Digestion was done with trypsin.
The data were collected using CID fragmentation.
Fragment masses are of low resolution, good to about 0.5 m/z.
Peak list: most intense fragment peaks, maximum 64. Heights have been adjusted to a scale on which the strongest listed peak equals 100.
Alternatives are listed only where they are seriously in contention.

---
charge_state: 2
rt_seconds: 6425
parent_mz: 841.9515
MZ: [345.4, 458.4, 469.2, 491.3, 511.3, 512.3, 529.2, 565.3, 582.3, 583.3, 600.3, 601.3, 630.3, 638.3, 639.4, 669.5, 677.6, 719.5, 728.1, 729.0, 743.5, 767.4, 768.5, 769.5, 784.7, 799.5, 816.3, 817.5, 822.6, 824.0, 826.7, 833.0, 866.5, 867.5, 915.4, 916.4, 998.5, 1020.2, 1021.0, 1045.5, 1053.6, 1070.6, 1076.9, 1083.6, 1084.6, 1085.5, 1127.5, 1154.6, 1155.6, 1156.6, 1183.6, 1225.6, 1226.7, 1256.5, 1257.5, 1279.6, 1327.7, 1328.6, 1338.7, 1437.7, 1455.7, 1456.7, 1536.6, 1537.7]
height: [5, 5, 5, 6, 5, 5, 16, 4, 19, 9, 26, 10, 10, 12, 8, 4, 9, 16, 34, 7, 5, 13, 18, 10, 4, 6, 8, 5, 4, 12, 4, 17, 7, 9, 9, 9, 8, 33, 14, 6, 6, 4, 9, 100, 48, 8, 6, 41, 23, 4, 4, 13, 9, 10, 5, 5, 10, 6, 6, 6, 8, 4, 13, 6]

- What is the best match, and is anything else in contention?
  DLTQAAPNELGDIVVK [very strong, 99%]

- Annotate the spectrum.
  {"1083.6": "y10", "1084.6": "y10 iso1", "1154.6": "y11", "728.1": "y14(2+)", "600.3": "b6", "1155.6": "y11 iso1", "582.3": "b6-H2O", "833.0": "precursor-H2O(2+)", "529.2": "b5", "1536.6": "b15", "1225.6": "y12", "630.3": "y6", "601.3": "b6 iso1", "1226.7": "y12 iso1", "677.6": "y13(2+)", "1338.7": "b13", "1053.6": "b10", "1537.7": "b15 iso1", "458.4": "y4", "743.5": "y7", "512.3": "b5-NH3", "511.3": "b5-H2O"}

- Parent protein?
  Acyl-CoA synthetase short-chain family member 3, mitochondrial (A0A8W8N0W1), residues 474 to 489; it is shared, with other genes numbering 2.